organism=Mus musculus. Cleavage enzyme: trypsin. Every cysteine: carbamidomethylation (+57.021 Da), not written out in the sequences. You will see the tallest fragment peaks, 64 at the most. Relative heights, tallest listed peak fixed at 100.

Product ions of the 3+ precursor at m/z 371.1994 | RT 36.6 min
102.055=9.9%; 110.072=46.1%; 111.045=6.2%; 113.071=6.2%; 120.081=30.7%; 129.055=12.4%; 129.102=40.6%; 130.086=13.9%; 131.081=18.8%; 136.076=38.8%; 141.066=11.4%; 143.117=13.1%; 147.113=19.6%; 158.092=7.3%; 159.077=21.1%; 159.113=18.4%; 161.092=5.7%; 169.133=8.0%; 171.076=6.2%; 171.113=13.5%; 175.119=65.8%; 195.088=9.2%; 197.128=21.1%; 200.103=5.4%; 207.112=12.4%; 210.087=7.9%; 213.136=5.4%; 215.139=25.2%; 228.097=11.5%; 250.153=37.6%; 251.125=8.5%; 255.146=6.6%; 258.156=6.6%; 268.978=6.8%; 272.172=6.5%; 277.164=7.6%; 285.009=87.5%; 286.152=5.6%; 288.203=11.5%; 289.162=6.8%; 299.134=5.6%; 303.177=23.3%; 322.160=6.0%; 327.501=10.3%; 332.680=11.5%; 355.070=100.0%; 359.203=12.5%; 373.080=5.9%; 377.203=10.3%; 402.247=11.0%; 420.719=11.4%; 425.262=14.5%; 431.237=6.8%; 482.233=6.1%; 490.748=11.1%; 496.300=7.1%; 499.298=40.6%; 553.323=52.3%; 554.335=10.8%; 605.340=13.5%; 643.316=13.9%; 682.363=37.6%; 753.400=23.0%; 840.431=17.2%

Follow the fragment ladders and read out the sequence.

With m/z 371.1994 and charge 3+, the precursor has a neutral mass of 1110.576 Da.

y series (read from the C-terminus; start 19.018, water plus a proton):
y1 175.119: +156.101 = R
y2 288.203: +113.084 = L/I
y3 425.262: +137.059 = H
y4 496.300: +71.038 = A
y5 553.323: +57.023 = G
y6 682.363: +129.040 = E
y7 753.400: +71.037 = A
y8 840.431: +87.031 = S
MH+ minus the last y ion: 271.15 = a gap, left open

So far the sequence reads {271.15}SAEGAHLR, with masses in place of the unread parts. L is written for L/I.

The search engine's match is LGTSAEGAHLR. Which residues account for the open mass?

LGT accounts for the 271.15 gap (calc. 271.153).
Its calculated mass is 1110.578 Da, and the precursor gives 1110.576.

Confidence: 0.99
Fragment ions:
y1+	175.119
y2+	288.203
y3+	425.262
y3++	213.136
y4+	496.300
y5+	553.323
y5++	277.164
y6+	682.363
y7+	753.400
y7++	377.203
y8+	840.431
y8++	420.719
b2+	171.113
y1-NH3+	158.092
y6-H2O++	332.680
y10-H2O++	490.748
a2+	143.117
imm E	102.055
imm H	110.072